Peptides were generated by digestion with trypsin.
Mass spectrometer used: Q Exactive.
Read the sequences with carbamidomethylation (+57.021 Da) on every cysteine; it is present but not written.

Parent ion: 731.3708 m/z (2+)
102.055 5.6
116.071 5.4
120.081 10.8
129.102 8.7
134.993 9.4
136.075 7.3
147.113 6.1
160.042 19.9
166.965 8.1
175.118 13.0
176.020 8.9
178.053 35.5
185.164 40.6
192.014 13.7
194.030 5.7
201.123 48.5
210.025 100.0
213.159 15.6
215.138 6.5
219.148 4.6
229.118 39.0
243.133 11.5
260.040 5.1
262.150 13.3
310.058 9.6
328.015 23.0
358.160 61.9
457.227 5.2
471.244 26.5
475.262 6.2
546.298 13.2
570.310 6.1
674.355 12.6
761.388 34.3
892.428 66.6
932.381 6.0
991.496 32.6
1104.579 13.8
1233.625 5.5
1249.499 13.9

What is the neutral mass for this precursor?
The expression (m/z − 1.00728) × 2 evaluates to 1460.727 Da.

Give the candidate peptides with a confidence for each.
DIELVMSQANVSR - 99%

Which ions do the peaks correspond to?
175.118 -> y1 | 262.150 -> y2 | 475.262 -> y4 | 546.298 -> y5 | 674.355 -> y6 | 761.388 -> y7 | 892.428 -> y8 | 991.496 -> y9 | 1104.579 -> y10 | 1233.625 -> y11 | 229.118 -> b2 | 358.160 -> b3 | 471.244 -> b4 | 570.310 -> b5 | 201.123 -> a2 | 185.164 -> int LV-CO | 213.159 -> int LV | 215.138 -> int IE-CO | 243.133 -> int IE | 102.055 -> immonium E

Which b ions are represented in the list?
b2, b3, b4 and b5.

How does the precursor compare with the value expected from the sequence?
Taking 731.3719 as the calculated m/z, the error equals -1.6 ppm.

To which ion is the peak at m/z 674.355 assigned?
Peak m/z 674.355 -> y6: the last 6 residues (QANVSR), charge 1+.

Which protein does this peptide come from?
Nascent polypeptide-associated complex subunit alpha (NACA, Q13765, Homo sapiens), residues 180 to 192 (other genes whose proteins hold it: 1).